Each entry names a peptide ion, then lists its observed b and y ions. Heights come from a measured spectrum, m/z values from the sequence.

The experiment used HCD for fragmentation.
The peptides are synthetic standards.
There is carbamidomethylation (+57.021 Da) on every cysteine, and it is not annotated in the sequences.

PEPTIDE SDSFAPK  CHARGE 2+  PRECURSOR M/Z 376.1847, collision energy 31
147.113	43	y1
203.066	50	b2
244.166	100	y2
290.098	6	b3
315.203	31	y3
332.669	1	y6^2
462.271	16	y4
508.204	1	b5
549.303	71	y5
605.257	1	b6
664.330	15	y6

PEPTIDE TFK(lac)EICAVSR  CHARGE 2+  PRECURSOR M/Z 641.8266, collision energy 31
175.119	67	y1
249.123	74	b2
262.151	80	y2
361.219	34	y3
426.202	2	b6^2
432.257	80	y4
449.239	100	b3
461.721	2	b7^2
517.769	1	y8^2
554.771	4	b9^2
578.282	43	b4
691.366	10	b5
705.371	4	y6
1181.598	1	y9

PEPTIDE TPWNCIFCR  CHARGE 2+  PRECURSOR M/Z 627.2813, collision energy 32
175.119	73	y1
199.108	40	b2
335.150	11	y2
378.170	3	y5^2
385.187	17	b3
482.218	50	y3
499.230	7	b4
528.231	21	y7^2
576.758	54	y8^2
595.302	29	y4
755.333	52	y5
772.345	1	b6
869.376	100	y6
919.413	1	b7
1055.455	71	y7
1152.508	2	y8

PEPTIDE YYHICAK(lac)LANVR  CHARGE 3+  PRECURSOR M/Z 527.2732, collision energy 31
175.119	49	y1
194.619	2	y3^2
230.137	6	y4^2
274.187	11	y2
286.679	2	y5^2
369.157	1	b5^2
388.230	29	y3
459.267	100	y4
464.193	34	b3
558.813	3	y9^2
572.352	89	y5
577.277	14	b4
596.795	1	b9^2
708.874	1	y11^2
737.308	1	b5
772.468	5	y6
843.505	2	y7

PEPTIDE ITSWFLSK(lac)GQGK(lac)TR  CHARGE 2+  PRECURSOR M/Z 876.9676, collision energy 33
175.119	11	y1
215.139	9	b2
276.167	6	y2
302.171	3	b3
476.283	3	y3
533.304	16	y4
635.319	5	b5
661.363	11	y5
718.384	55	y6
748.403	2	b6
918.500	32	y7
1005.532	100	y8
1118.616	73	y9
1265.685	53	y10
1451.764	8	y11
1538.796	11	y12
1639.844	2	y13

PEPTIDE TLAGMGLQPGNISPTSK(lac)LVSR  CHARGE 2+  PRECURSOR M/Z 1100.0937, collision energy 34
175.119	16	y1
215.139	6	b2
262.151	5	y2
286.176	2	b3
343.198	3	b4
474.238	2	b5
474.303	2	y4
531.260	3	b6
644.344	3	b7
714.396	2	y13^2
761.452	2	y6
772.402	3	b8
959.552	17	y8
1046.584	24	y9
1159.668	8	y10
1273.711	4	y11
1330.733	5	y12
1427.785	100	y13
1555.844	12	y14
1725.949	6	y16

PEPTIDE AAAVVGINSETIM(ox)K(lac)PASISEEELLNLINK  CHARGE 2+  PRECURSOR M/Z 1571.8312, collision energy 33
143.081	14	b2
147.113	7	y1
214.119	69	b3
261.156	55	y2
313.187	100	b4
374.240	36	y3
412.255	38	b5
469.277	64	b6
487.324	30	y4
582.361	37	b7
601.367	61	y5
696.404	8	b8
714.451	44	y6
783.436	11	b9
827.535	27	y7
912.479	8	b10
956.578	15	y8
1013.526	7	b11
1085.620	16	y9
1214.663	10	y10
1273.646	6	b13
1301.695	58	y11
1414.779	13	y12
1501.811	22	y13
1669.901	93	y15
1870.017	19	y16

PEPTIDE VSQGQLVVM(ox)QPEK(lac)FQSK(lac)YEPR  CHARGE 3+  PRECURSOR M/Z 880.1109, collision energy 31
175.119	40	y1
187.108	17	b2
272.172	100	y2
315.166	17	b3
372.188	21	b4
382.701	2	y5^2
401.214	36	y3
490.246	7	y7^2
500.246	14	b5
564.278	41	y4
613.330	19	b6
712.399	21	b7
764.394	24	y5
776.886	44	y11^2
811.467	16	b8
830.424	9	b14^2
840.915	2	y12^2
851.426	74	y6
958.503	16	b9
963.967	1	y14^2
979.484	37	y7
1086.561	7	b10
1119.559	26	b18^2
1126.553	64	y8
1162.583	2	y18^2
1226.612	2	y19^2
1312.657	8	b12
1326.669	21	y9
1455.711	4	y10
1512.773	2	b13
1552.764	28	y11
1680.823	4	y12

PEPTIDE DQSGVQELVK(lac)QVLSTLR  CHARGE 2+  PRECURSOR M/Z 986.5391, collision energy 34
175.119	23	y1
244.093	38	b2
288.203	10	y2
331.125	7	b3
388.146	13	b4
389.251	14	y3
476.283	52	y4
487.215	14	b5
589.367	40	y5
615.273	4	b6
688.435	26	y6
744.316	7	b7
816.494	50	y7
857.400	6	b8
956.468	4	b9
1016.610	100	y8
1115.678	74	y9
1156.584	4	b10
1228.762	69	y10
1357.805	64	y11
1485.864	74	y12
1584.932	7	y13
1641.953	13	y14
1728.985	13	y15

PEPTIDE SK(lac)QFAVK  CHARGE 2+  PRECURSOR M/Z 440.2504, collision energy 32
147.113	86	y1
246.181	33	y2
282.145	1	b4^2
288.155	63	b2
296.676	1	y5^2
317.218	35	y3
317.663	1	b5^2
367.198	1	b6^2
396.734	18	y6^2
416.214	23	b3
464.287	52	y4
563.282	15	b4
592.345	100	y5
634.320	11	b5
733.388	2	b6
792.461	13	y6

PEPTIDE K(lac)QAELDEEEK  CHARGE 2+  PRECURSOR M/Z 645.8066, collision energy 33
147.113	42	y1
276.155	43	y2
400.219	5	b3
405.198	13	y3
534.241	38	y4
649.268	100	y5
762.352	94	y6
1015.458	8	b8

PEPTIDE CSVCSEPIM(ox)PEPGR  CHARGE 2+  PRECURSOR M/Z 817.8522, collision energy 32
175.119	57	y1
232.140	11	y2
329.193	84	y3
347.138	3	b3
507.169	2	b4
555.289	72	y5
702.324	38	y6
815.408	5	y7
912.461	100	y8
1041.503	20	y9
1128.535	28	y10

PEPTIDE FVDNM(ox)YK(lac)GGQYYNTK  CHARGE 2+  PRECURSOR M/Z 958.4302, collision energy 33
147.113	15	y1
247.144	16	b2
248.160	32	y2
362.171	9	b3
362.203	43	y3
476.214	11	b4
525.267	40	y4
623.249	12	b5
688.330	34	y5
816.389	9	y6
835.362	6	y13^2
873.410	18	y7
930.432	100	y8
1130.548	45	y9
1293.611	38	y10